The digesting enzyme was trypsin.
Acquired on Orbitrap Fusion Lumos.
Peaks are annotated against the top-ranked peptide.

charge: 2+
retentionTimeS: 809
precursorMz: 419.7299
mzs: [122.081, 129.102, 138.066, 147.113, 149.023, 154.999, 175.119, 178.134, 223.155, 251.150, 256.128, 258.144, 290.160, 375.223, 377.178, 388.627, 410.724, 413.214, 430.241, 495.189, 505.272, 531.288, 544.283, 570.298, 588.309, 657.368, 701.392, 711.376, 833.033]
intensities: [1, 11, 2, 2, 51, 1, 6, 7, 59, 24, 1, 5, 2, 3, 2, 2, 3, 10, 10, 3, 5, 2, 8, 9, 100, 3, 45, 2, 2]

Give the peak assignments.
{"y1 +R": 175.119, "y4 +PGT": 430.241, "y5 +T": 531.288, "y6 +G": 588.309, "y7 +I": 701.392, "b2 +HI": 251.150, "y4-NH3": 413.214, "y6-H2O": 570.298, "b3-H2O": 290.160, "a2": 223.155, "p-H2O^2": 410.724, "internal-GTP": 256.128}

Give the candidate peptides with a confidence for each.
HIGTPGTR (prob. 0.99)

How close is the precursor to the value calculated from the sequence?
A theoretical m/z of 419.7301 puts the error at -0.5 ppm.

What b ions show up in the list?
b2.